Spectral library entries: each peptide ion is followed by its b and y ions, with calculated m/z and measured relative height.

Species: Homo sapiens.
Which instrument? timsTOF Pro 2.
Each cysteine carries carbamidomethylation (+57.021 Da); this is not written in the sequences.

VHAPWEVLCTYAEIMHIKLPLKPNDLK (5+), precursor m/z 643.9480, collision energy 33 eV
308.172 / 562 b3
410.211 / 880 b7++
462.779 / 999 y8++
586.320 / 443 y5
591.304 / 522 b5
714.414 / 165 y6
720.346 / 542 b6
819.415 / 979 b7
924.551 / 390 y8
1012.074 / 284 y17++
1062.598 / 562 y18++
1415.873 / 298 y12

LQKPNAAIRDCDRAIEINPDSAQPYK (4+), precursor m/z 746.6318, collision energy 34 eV
242.150 / 522 b2
370.245 / 164 b3
407.229 / 999 y3
453.222 / 656 y8++
510.243 / 462 y9++
535.287 / 363 y4
606.325 / 239 y5
693.357 / 487 y6
808.384 / 244 y7
905.436 / 432 y8
926.478 / 477 b16++
938.947 / 219 y16++
983.020 / 487 b17++
1019.479 / 124 y9
1040.042 / 467 b18++
1131.053 / 616 y19++
1225.116 / 139 b22++
1261.606 / 244 y11
1289.146 / 542 b23++

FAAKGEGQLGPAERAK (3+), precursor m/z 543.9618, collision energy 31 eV
331.169 / 70 b7++
336.195 / 843 y6++
364.706 / 314 y7++
374.251 / 349 y3
395.198 / 276 b8++
418.245 / 136 b4
421.248 / 457 y8++
475.266 / 178 b5
503.294 / 514 y4
513.788 / 349 y10++
574.331 / 308 y5
578.309 / 409 y11++
604.309 / 149 b6
606.820 / 206 y12++
661.330 / 231 b7
670.868 / 365 y13++
671.383 / 919 y6
706.386 / 526 y14++
706.868 / 238 b14++
728.405 / 999 y7
741.905 / 162 y15++
789.389 / 425 b8
841.489 / 552 y8
902.473 / 412 b9
959.495 / 209 b10
1026.569 / 184 y10
1212.633 / 79 y12

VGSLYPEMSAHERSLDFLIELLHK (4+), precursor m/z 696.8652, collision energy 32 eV
244.129 / 470 b3
357.213 / 516 b4
397.256 / 284 y3
506.813 / 661 y8++
510.340 / 159 y4
520.277 / 562 b5
639.382 / 999 y5
746.372 / 179 b7
752.466 / 542 y6
865.551 / 351 y7
875.486 / 919 y14++
960.451 / 926 b17++
1020.041 / 675 y17++
1084.562 / 304 y18++
1133.089 / 701 y19++
1214.620 / 437 y20++